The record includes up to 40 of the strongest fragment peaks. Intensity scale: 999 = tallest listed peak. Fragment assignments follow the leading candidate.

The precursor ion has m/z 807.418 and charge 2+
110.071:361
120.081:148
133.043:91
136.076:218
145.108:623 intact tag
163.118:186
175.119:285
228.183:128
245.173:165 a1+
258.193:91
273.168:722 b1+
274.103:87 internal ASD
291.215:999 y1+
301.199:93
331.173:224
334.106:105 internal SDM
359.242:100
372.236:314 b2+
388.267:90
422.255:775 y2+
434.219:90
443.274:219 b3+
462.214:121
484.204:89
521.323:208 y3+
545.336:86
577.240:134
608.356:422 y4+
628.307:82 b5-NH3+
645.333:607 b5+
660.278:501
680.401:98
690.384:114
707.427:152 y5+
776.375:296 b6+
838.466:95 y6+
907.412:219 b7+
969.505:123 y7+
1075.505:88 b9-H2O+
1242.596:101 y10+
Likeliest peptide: (itraq4)-QVASDMMVSVMK(itraq4) (prob. 99%)
Mods: an iTRAQ 4-plex tag on the N-terminus and an iTRAQ 4-plex tag on K12
Calculated mass: 1612.8230 Da
Explained intensity: 66%
Backbone bonds with an ion: 10 of 11
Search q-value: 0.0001
Neutral mass: 1612.821 Da
Specificity: one end was not made by the enzyme
Residues whose order the peaks leave open: S4-D5

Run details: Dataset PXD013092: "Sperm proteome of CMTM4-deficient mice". The sample derives from Mus musculus. Sample conditions: material: sperm; itraq mix: Cmtm4 knockout and wild type. Digest: trypsin. Spectra were acquired on Q Exactive.